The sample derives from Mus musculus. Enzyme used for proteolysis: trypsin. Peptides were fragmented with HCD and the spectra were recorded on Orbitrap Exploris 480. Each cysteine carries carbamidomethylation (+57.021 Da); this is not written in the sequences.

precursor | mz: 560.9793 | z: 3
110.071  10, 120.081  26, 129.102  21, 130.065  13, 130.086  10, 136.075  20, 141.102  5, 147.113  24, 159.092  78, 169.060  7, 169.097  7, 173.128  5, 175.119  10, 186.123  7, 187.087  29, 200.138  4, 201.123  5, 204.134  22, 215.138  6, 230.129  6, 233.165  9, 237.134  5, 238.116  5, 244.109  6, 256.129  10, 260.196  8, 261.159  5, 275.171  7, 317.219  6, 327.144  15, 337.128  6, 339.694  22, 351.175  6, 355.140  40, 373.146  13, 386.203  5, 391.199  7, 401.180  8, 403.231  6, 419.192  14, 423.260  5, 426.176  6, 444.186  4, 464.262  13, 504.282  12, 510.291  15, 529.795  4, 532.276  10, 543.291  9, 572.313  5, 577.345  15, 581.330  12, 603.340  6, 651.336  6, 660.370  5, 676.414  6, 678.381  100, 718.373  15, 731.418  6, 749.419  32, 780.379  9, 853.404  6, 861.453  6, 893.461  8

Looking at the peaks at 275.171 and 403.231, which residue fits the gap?
A residue mass of 128.059, that of glutamine (Q), matches the observed gap of 128.060.

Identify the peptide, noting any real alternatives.
VHNLLVSSLDTVQAGK - secure, 99%

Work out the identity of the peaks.
H immonium at 110.07, y1-H2O at 129.10, y1-NH3 at 130.09, y1 at 147.11, y2-H2O at 186.12, y2 at 204.13, b2 at 237.13, y3 at 275.17, b3 at 351.18, y4-NH3 at 386.20, y4 at 403.23, b4 at 464.26, b5 at 577.35, y6 at 603.34, b6 at 676.41, y7 at 718.37

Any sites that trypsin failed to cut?
No.

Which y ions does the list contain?
y1, y2, y3, y4, y6 and y7.